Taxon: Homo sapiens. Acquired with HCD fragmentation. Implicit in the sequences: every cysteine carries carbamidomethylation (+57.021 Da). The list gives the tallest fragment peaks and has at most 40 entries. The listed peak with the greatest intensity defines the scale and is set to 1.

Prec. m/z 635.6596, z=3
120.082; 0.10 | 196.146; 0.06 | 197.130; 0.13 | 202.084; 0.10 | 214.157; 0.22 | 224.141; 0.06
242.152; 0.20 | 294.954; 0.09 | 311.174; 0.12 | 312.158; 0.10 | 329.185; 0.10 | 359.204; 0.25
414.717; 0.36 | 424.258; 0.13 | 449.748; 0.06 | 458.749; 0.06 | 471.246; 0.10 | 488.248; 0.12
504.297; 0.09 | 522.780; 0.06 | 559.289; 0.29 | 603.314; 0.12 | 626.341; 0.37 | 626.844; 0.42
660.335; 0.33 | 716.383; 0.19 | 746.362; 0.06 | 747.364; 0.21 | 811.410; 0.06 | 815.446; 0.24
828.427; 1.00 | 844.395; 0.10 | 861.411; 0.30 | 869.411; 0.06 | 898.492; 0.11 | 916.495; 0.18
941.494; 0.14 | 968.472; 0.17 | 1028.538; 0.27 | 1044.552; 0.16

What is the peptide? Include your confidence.
FTVRPDVTQNSTAEPSR 0.99

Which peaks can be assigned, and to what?
359.204,y3 +PSR
488.248,y4 +E
559.289,y5 +A
660.335,y6 +T
747.364,y7 +S
861.411,y8 +N
504.297,b4
716.383,b6 +PD
815.446,b7 +V
916.495,b8 +T
458.749,b8 2+
1044.552,b9 +Q
522.780,b9 2+
898.492,b8-H2O
449.748,b8-H2O 2+
311.174,int VTQ-H2O
312.158,int PDV
329.185,int VTQ
120.082,imm. F

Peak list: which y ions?
y3, y4, y5, y6, y7 and y8.

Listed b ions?
b4, b6, b7, b8 and b9.

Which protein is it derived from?
F-BAR domain only protein 1 (FCHO1, O14526), residues 325 to 341.